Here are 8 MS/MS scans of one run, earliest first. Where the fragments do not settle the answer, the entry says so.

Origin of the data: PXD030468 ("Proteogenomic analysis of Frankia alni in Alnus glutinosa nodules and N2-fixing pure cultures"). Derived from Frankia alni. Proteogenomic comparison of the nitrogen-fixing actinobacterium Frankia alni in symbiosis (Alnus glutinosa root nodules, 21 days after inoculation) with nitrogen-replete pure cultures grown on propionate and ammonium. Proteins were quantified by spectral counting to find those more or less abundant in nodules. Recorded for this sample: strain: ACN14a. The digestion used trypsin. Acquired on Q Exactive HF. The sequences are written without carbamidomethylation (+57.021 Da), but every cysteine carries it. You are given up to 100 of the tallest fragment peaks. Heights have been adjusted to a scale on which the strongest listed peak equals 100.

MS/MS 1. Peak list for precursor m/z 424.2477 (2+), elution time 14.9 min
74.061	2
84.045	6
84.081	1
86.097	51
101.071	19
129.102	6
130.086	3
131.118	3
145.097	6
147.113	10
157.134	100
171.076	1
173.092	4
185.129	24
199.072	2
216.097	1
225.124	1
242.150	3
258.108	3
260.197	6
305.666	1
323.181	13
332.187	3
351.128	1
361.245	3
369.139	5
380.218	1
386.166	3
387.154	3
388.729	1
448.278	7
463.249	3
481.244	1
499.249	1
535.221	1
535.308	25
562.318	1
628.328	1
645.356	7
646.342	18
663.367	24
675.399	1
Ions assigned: none
Proposed peptides: unassigned

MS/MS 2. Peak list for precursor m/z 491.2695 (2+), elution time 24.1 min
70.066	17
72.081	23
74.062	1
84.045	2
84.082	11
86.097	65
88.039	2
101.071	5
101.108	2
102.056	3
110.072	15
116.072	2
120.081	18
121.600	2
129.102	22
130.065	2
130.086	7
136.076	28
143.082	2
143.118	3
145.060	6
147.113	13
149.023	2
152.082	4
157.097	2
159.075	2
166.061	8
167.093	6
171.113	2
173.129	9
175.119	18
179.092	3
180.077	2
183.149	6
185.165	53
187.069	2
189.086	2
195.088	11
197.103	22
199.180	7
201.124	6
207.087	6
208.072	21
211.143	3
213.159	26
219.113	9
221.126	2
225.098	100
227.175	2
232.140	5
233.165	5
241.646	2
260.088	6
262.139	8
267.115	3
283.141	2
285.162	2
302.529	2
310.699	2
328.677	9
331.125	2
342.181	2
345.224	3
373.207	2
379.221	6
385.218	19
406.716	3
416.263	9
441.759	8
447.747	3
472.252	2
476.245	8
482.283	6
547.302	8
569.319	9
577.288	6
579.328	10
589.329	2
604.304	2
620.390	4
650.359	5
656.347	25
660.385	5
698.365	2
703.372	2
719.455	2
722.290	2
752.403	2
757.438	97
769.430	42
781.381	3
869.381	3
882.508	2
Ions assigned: {"70.066": "P immonium", "86.097": "L/I immonium", "110.072": "H immonium", "143.118": "internal-GL-CO", "171.113": "internal-GL", "175.119": "y1", "183.149": "internal-PL-CO", "197.103": "a2", "207.087": "b2-H2O", "211.143": "internal-PL", "225.098": "b2", "342.181": "internal-PLM", "345.224": "y3", "379.221": "y7²⁺", "416.263": "y4", "447.747": "y8²⁺", "547.302": "y5", "660.385": "y6", "757.438": "y7"}
Proposed peptides:
#1 SHPLMAGLR: 95%
Modified residues: none | Theoretical neutral mass: 980.5226 Da | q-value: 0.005

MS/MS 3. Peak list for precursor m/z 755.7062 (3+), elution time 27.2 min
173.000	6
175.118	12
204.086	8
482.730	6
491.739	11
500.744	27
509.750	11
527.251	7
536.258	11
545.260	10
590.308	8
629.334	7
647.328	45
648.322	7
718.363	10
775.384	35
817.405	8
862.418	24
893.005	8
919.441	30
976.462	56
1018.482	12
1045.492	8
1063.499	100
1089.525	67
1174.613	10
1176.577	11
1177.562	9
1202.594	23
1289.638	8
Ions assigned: none
Proposed peptides: none found

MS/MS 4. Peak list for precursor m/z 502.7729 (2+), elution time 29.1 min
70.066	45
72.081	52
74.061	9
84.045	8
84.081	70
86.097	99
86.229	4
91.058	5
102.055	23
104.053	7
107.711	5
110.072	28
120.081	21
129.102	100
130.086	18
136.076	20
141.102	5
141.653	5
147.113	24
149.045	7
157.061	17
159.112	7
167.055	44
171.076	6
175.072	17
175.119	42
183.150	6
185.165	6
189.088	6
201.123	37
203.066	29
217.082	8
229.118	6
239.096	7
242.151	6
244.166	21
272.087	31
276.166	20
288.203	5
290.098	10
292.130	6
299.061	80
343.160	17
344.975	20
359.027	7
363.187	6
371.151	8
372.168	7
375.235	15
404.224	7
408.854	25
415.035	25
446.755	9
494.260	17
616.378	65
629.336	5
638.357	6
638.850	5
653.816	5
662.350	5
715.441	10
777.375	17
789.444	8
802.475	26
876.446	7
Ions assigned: none
Proposed peptides: unknown

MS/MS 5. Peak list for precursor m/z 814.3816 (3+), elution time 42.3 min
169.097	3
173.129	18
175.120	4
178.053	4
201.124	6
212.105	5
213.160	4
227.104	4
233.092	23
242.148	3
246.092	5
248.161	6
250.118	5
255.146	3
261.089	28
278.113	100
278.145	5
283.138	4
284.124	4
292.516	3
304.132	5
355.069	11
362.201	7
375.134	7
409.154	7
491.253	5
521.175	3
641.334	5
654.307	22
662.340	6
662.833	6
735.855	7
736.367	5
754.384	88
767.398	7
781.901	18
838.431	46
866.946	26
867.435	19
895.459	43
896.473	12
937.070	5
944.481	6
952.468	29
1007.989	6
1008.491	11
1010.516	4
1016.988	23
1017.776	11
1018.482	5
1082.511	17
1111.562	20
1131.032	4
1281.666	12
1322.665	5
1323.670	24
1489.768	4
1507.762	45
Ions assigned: none
Proposed peptides: unassigned

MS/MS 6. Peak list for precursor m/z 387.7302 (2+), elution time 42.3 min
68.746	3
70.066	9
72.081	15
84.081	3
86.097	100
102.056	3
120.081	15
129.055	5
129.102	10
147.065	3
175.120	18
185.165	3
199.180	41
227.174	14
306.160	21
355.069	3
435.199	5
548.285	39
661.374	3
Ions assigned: none
Proposed peptides: unknown

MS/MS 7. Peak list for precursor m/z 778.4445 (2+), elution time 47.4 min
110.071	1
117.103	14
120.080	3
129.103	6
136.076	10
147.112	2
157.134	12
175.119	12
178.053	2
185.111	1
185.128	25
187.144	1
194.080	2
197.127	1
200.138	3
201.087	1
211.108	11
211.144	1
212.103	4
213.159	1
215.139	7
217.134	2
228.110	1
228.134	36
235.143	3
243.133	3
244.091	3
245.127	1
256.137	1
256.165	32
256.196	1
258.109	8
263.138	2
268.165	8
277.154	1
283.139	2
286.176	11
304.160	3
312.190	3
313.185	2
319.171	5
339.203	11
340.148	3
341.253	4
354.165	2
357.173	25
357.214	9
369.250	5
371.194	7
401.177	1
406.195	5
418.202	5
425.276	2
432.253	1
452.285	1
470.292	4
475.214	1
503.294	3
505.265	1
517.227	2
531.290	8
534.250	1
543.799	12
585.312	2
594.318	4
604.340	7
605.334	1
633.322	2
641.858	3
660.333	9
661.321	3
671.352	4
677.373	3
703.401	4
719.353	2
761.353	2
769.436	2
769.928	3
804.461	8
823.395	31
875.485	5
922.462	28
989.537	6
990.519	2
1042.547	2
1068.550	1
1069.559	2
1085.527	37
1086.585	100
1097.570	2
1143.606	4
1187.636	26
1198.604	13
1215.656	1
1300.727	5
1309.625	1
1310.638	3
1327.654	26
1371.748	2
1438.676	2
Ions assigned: none
Proposed peptides: no confident match

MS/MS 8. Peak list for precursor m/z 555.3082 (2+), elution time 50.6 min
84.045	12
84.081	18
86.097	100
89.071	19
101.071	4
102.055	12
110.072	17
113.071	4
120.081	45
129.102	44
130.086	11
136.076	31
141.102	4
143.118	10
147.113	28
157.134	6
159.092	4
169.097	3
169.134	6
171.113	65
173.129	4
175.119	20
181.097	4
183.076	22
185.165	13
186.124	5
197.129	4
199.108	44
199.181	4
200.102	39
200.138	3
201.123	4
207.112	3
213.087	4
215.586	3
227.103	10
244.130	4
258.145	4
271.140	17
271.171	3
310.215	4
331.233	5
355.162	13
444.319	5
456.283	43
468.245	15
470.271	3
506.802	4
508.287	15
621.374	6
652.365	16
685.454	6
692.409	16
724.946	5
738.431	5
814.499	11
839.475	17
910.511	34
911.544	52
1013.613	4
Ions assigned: {"84.045": "Q-NH3 immonium", "86.097": "L/I immonium", "101.071": "Q immonium", "120.081": "F immonium", "136.076": "Y immonium", "175.119": "y1", "183.076": "b2-NH3", "200.102": "b2", "271.140": "b3", "271.171": "y2-NH3", "508.287": "y4", "621.374": "y5", "692.409": "y6", "839.475": "y7", "910.511": "y8"}
Proposed peptides:
#1 AQAFALGYLR: 90%
Modified residues: none | Theoretical neutral mass: 1108.6029 Da | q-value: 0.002